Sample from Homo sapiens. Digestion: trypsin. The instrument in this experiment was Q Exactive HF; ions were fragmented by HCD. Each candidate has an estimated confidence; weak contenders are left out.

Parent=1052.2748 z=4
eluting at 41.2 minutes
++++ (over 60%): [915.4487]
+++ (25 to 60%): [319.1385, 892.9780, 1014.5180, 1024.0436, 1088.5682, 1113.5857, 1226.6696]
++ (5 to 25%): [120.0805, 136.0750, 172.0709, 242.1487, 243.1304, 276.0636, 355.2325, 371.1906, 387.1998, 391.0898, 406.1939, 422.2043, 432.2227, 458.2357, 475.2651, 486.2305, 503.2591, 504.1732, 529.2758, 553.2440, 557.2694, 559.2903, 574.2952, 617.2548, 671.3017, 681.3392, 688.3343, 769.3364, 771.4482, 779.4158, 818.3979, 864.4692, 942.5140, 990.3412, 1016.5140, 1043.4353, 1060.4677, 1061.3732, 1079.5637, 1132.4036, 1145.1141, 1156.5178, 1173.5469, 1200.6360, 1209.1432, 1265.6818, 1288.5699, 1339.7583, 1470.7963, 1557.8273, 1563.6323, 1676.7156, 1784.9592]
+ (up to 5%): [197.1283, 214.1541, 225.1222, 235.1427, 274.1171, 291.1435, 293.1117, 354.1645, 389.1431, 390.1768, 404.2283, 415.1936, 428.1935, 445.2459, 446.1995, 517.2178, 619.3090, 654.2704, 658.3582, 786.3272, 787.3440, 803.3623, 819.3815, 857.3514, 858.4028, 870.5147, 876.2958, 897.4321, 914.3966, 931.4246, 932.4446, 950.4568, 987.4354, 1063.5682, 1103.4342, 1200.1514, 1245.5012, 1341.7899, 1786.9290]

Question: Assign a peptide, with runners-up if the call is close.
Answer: GNFLAANDQELDC(cam)DILQLEYVGGISMLIVVPHKMSGMK
ID confidence: very strong, 99%

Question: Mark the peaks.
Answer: imm F = 120.0805 | imm Y = 136.0750 | b(2) = 172.0709 | internal VP = 197.1283 | internal LQ-CO = 214.1541 | internal LQ = 242.1487 | internal DC(cam) = 276.0636 | a(3) = 291.1435 | internal EY = 293.1117 | b(3) = 319.1385 | internal ILQ = 355.2325 | internal QEL = 371.1906 | internal DC(cam)D = 391.0898 | a(4) = 404.2283 | internal LEY = 406.1939 | b(4)-NH3 = 415.1936 | y(4) = 422.2043 | b(4) = 432.2227 | internal ISML = 445.2459 | a(5) = 475.2651 | b(5)-NH3 = 486.2305 | b(5) = 503.2591 | internal LDC(cam)D = 504.1732 | y(5) = 553.2440 | b(6)-NH3 = 557.2694 | b(6) = 574.2952 | y(6) = 681.3392 | b(7) = 688.3343 | y(14)^2 = 779.4158 | b(8) = 803.3623 | y(7) = 818.3979 | y(16)^2 = 864.4692 | y(17)^2 = 892.9780 | y(8)-H2O = 897.4321 | b(9)-NH3 = 914.3966 | y(8) = 915.4487 | b(9) = 931.4246 | y(18)^2 = 942.5140 | y(9) = 1014.5180 | y(19)^2 = 1024.0436 | b(10)-NH3 = 1043.4353 | b(10) = 1060.4677 | y(20)-H2O^2 = 1079.5637 | y(20)^2 = 1088.5682 | y(10) = 1113.5857 | y(21)^2 = 1145.1141 | b(11)-NH3 = 1156.5178 | b(11) = 1173.5469 | y(22)^2 = 1209.1432 | y(11) = 1226.6696 | y(23)^2 = 1265.6818 | b(12) = 1288.5699 | y(12) = 1339.7583 | y(13) = 1470.7963 | y(14) = 1557.8273 | b(14) = 1563.6323 | b(15) = 1676.7156 | y(17) = 1784.9592